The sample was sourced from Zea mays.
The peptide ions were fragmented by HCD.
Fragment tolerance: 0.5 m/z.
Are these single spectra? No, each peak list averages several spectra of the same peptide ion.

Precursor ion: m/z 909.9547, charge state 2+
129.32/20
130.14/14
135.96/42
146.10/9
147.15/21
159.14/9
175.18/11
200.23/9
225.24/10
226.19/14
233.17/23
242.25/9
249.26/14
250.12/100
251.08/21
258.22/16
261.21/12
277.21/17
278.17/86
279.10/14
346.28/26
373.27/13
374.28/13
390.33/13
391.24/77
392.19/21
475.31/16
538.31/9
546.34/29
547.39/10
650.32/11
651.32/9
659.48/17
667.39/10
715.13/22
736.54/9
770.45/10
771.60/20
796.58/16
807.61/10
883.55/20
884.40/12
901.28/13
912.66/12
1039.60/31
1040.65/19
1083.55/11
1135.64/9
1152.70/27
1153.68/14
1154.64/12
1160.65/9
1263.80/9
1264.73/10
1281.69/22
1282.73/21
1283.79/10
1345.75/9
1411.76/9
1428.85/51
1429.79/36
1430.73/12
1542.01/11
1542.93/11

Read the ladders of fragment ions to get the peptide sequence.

From precursor m/z 909.9547 and charge 2+, the neutral mass comes to 1817.895 Da.

y-ion series, C-terminus onward, starting at 19.018 (water plus a proton):
y1 147.15: +128.13 = K/Q
y3 346.28: +199.13 = a gap that may be A + K/Q (this step gives no order)
y4 475.31: +129.03 = E
y5 546.34: +71.03 = A
y6 659.48: +113.14 = L/I
y7 796.58: +137.10 = H
y9 1039.60: +243.02 = a gap that may be D + K/Q, or E + N, or G + W, or R + S (this step gives no order)
y10 1152.70: +113.10 = L/I
y11 1281.69: +128.99 = E
y12 1428.85: +147.16 = F
The gap from the last y ion to the whole peptide (MH+) is 390.05, which corresponds to a gap (residues unknown)

The b series is read from the N-terminus and starts from a proton (1.007):
b2 278.17: +277.16 = a gap that may be N + Y (this step gives no order)
b3 391.24: +113.07 = L/I
b4 538.31: +147.07 = F
b5 667.39: +129.08 = E
b 1160.65: +493.26 = a gap (residues unknown)

What the steps support is {277.16}LFEL{243.02}HLAE{199.13}(K/Q); they leave the rest open. L is written for L/I.

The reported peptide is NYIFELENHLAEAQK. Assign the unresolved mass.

NY weighs 277.106, for the gap of 277.16.
EN weighs 243.086, for the gap of 243.02.
AQ weighs 199.096, for the gap of 199.13.
Calculated mass 1817.895 Da; observed 1817.895 Da.

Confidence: secure, 99%
Fragment assignments: [(147.15, "y1"), (346.28, "y3"), (475.31, "y4"), (546.34, "y5"), (659.48, "y6"), (796.58, "y7"), (1039.60, "y9"), (1152.70, "y10"), (1281.69, "y11"), (1428.85, "y12"), (715.13, "y12++"), (771.60, "y13++"), (278.17, "b2"), (391.24, "b3"), (538.31, "b4"), (667.39, "b5"), (1160.65, "b9"), (258.22, "y2-NH3"), (1135.64, "y10-NH3"), (1411.76, "y12-NH3"), (261.21, "b2-NH3"), (373.27, "b3-H2O"), (374.28, "b3-NH3"), (650.32, "b5-NH3"), (250.12, "a2"), (901.28, "precursor-H2O++"), (135.96, "Y immonium"), (392.19, "b3 M+1"), (547.39, "y5 M+1"), (1040.65, "y9 M+1"), (1153.68, "y10 M+1"), (1282.73, "y11 M+1"), (1429.79, "y12 M+1")]